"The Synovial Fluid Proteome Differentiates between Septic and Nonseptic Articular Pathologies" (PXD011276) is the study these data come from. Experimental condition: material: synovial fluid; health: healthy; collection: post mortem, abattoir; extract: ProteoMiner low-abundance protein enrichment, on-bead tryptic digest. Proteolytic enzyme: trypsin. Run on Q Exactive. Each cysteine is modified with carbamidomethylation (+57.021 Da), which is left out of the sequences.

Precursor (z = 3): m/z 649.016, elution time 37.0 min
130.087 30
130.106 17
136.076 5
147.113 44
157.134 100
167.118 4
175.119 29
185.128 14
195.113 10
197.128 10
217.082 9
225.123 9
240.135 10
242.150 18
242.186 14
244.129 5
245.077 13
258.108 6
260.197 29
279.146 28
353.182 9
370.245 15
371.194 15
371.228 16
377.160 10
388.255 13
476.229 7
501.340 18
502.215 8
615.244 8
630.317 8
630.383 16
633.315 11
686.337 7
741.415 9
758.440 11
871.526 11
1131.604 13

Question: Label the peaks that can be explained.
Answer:
147.11: y1 +K
260.20: y2 +L
388.26: y3 +Q
501.34: y4 +I
630.38: y5 +E
758.44: y6 +Q
871.53: y7 +L
1131.60: y9 +ME
185.13: b2 +AL
686.34: b6
130.09: y1-NH3
242.19: y2-H2O
370.25: y3-H2O
371.23: y3-NH3
741.42: y6-NH3
167.12: b2-H2O
157.13: a2
217.08: internal DE-CO
242.15: internal LQ
244.13: internal KD
245.08: internal DE
258.11: internal QE
353.18: internal ELQ-H2O
371.19: internal ELQ
502.22: internal KDEE

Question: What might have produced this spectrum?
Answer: ALKDEEKMELQEIQLK
How sure: 0.99

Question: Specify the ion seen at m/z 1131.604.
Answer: The ion observed at m/z 1131.604 is y9. It represents the last 9 residues (MELQEIQLK), charge 1+.

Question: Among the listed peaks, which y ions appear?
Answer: y1, y2, y3, y4, y5, y6, y7 and y9.

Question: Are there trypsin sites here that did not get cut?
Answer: Missed cleavages: 2; C-terminal to K3 and K7.

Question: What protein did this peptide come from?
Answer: Nucleoporin 210 like (TPM3, A0A5F5PGV6), residues 135 to 150.